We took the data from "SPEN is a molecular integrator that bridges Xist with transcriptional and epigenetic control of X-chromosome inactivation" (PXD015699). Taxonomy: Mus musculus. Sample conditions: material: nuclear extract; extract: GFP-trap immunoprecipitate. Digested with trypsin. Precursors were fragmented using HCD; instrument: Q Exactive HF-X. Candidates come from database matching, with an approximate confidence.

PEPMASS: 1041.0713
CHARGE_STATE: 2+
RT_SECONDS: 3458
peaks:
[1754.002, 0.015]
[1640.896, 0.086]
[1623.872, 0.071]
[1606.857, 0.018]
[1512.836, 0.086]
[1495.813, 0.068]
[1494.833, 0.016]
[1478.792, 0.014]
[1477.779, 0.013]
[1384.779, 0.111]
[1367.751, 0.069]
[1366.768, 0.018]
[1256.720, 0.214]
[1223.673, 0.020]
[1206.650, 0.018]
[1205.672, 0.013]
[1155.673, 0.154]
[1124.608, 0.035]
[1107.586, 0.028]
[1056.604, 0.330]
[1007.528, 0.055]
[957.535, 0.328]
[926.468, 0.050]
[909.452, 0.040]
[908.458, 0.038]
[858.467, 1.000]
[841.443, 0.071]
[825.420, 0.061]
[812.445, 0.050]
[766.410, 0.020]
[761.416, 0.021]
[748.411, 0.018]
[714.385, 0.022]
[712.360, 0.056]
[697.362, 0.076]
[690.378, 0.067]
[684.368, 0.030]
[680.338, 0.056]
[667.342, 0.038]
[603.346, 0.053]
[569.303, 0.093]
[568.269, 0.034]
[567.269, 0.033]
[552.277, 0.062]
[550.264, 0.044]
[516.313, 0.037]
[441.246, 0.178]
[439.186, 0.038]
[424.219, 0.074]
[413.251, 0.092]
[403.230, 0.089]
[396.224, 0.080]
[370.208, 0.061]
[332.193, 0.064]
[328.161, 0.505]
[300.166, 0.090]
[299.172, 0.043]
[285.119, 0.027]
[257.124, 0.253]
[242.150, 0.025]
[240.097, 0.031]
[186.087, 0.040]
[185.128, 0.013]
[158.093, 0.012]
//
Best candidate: AANAIQQQTVVVPASSLANAK [almost certain, 99%]
Modified residues: none
Elemental formula: C89H153N27O30
Error: +0.2 ppm
Share of listed intensity explained: 91%
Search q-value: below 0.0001
Precursor neutral mass: 2080.128 Da
Residues whose order the peaks leave open: A1-N3, N19-K21
Assigned peaks: 858.467 [y(9)], 328.161 [b(4)], 1056.604 [y(11)], 957.535 [y(10)], 257.124 [b(3)], 1256.720 [y(13)], 441.246 [b(5)], 1155.673 [y(12)], 1384.779 [y(14)], 569.303 [b(6)], 413.251 [a(5)], 300.166 [a(4)], 403.230 [y(4)], 1512.836 [y(15)], 1640.896 [y(16)], 697.362 [b(7)], 424.219 [b(5)-NH3], 841.443 [y(9)-NH3], 1623.872 [y(16)-NH3], 1367.751 [y(14)-NH3], 1495.813 [y(15)-NH3], 690.378 [y(7)], 332.193 [y(3)], 552.277 [b(6)-NH3], 825.420 [b(8)], 370.208 [internal-IQQ], 680.338 [b(7)-NH3], 1007.528 [b(10)-H2O], 603.346 [y(6)], 812.445 [y(16)-NH3(2+)], 926.468 [b(9)], 299.172 [internal-NAI], 186.087 [internal-AN], 908.458 [b(9)-H2O], 516.313 [y(5)], 1124.608 [b(11)], 240.097 [b(3)-NH3], 1107.586 [b(11)-NH3], 242.150 [internal-IQ], 761.416 [y(8)], 1223.673 [b(12)], 1366.768 [y(14)-H2O], 1206.650 [b(12)-NH3], 748.411 [y(15)-NH3(2+)], 1494.833 [y(15)-H2O], 1478.792 [b(15)], 1205.672 [b(12)-H2O], 185.128 [internal-AI], 158.093 [internal-AN-CO]